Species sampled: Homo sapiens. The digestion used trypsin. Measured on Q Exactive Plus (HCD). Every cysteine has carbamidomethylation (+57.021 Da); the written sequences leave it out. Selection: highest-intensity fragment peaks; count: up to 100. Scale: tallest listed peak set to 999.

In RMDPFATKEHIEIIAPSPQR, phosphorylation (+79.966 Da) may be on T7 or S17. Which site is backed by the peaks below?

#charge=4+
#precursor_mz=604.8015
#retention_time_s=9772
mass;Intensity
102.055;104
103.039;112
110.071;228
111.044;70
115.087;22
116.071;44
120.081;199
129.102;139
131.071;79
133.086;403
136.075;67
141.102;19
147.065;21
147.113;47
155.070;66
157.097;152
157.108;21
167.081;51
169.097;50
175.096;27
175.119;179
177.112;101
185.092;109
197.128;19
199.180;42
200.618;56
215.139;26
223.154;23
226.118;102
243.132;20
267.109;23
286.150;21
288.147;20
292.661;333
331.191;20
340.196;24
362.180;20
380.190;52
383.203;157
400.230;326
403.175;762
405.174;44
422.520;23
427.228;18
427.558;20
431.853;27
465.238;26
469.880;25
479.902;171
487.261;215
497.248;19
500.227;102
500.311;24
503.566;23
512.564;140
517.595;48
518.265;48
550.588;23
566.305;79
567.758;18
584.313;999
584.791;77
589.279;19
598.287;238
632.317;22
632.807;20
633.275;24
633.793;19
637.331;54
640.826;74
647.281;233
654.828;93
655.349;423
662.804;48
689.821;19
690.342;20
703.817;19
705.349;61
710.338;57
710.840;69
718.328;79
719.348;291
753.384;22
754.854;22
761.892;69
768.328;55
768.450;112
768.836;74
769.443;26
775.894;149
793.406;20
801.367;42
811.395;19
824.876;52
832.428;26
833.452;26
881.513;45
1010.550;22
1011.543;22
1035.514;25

Assigned site T7: RMDPFAT[Phospho]KEHIEIIAPSPQR. T7 fits y5^2 at 292.661, y5 at 584.313 and y6 at 655.349; the alternative, S17, fails to.

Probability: 99%
Matched peaks: y5 = 584.313, b3 = 403.175, y6 = 655.349, y5^2 = 292.661, y3 = 400.230, b12-H3PO4^2 = 719.348, b10-H3PO4^2 = 598.287, b10^2 = 647.281, immonium H = 110.071, y4 = 487.261, immonium F = 120.081, y1 = 175.119, y3-NH3 = 383.203, int PS-CO = 157.097, b13-H3PO4^2 = 775.894, b12^3 = 512.564, y7 = 768.450, int PS = 185.092, immonium E = 102.055, int PQ = 226.118, b4 = 500.227, b11-H3PO4^2 = 654.828, y5-H2O = 566.305, b6 = 718.328, b12^2+i = 768.836, b18^3 = 705.349, y3^2 = 200.618, b12^2 = 768.328, y6-H2O = 637.331, int EHI = 380.190, b13^2 = 824.876, int PS-H2O = 167.081, int AP = 169.097, y8 = 881.513, b7-H3PO4 = 801.367, b10^3 = 431.853, b14-H3PO4^2 = 832.428, b8-H3PO4^2 = 465.238, int IE-CO = 215.139, int EH = 267.109, y9 = 1010.550, y2-NH3 = 286.150, y1-H2O = 157.108, int EHI-H2O = 362.180, b2 = 288.147, int IE = 243.132, a6 = 690.342, int AP-CO = 141.102, b11^2 = 703.817